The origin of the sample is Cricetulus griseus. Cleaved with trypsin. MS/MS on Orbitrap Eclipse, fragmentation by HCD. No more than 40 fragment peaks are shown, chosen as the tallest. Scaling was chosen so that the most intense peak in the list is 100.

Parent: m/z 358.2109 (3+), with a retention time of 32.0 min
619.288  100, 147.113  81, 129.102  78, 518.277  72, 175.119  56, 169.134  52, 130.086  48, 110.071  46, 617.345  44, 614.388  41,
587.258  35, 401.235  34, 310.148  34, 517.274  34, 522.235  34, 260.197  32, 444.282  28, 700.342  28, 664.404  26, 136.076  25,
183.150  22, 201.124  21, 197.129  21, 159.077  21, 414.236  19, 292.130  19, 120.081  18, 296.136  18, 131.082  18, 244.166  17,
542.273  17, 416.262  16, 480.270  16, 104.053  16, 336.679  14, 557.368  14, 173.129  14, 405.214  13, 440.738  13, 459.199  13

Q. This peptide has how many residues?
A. Residue count: 9.

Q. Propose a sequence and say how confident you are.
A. LGTHYQIIK
Estimated probability: 0.99
Also possible: none

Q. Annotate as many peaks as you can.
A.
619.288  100 [none], 147.113  81 [y1], 129.102  78 [y1-H2O], 518.277  72 [none], 175.119  56 [none], 169.134  52 [none], 130.086  48 [y1-NH3], 110.071  46 [imm H], 617.345  44 [none], 614.388  41 [none],
587.258  35 [none], 401.235  34 [y6^2], 310.148  34 [none], 517.274  34 [none], 522.235  34 [none], 260.197  32 [y2], 444.282  28 [none], 700.342  28 [b6], 664.404  26 [y5], 136.076  25 [imm Y],
183.150  22 [none], 201.124  21 [none], 197.129  21 [none], 159.077  21 [none], 414.236  19 [none], 292.130  19 [none], 120.081  18 [none], 296.136  18 [internal-GTH], 131.082  18 [none], 244.166  17 [a3],
542.273  17 [internal-HYQI], 416.262  16 [none], 480.270  16 [y8^2], 104.053  16 [none], 336.679  14 [none], 557.368  14 [none], 173.129  14 [none], 405.214  13 [internal-YQI], 440.738  13 [none], 459.199  13 [internal-GTHY]

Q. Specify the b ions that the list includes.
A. b6.

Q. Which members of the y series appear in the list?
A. y1, y2, y5, y6 and y8.

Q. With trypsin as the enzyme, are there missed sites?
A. No site was missed.